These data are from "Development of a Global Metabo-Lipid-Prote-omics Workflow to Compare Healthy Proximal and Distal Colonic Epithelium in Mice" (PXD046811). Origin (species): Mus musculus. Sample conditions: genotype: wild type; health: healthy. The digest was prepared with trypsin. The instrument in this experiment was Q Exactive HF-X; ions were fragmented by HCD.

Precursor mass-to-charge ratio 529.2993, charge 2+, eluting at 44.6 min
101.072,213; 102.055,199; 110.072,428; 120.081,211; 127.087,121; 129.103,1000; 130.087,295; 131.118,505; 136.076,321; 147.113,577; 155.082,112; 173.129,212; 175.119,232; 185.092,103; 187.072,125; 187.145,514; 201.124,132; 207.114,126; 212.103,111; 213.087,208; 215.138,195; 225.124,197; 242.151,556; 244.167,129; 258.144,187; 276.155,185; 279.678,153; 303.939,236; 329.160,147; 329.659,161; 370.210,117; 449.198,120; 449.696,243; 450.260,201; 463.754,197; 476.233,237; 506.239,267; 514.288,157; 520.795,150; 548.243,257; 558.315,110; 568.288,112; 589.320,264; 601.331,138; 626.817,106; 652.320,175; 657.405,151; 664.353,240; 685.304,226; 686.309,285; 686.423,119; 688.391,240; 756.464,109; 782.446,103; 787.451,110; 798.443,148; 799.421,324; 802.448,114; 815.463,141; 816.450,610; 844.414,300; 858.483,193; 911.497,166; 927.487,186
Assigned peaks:
- Q immonium, 101.072
- E immonium, 102.055
- y1-H2O, 129.103
- y1-NH3, 130.087
- y1, 147.113
- b2-NH3, 225.124
- b2, 242.151
- y2-H2O, 258.144
- y2, 276.155
- b3, 370.210
- y8-H2O++, 463.754
- y4, 476.233
- y5, 589.320
- y6, 688.391
- b7, 782.446
- y7-H2O, 798.443
- y7-NH3, 799.421
- y7, 816.450
- b8, 911.497
- y8-NH3, 927.487
Putative peptide: LQQVLAEEK
Confidence: 99%
Molecular formula: C46H80N12O16; Mass error: +2.4 ppm; Share of listed intensity explained: 41%; Cleavages seen: 6 of 8; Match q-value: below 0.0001; Source protein: Active breakpoint cluster region-related protein (Abr, A0A571BG95); Organism: Mus musculus; Measured neutral mass: 1056.584 Da; Residues the ladder does not order: L1-Q2, A6-E7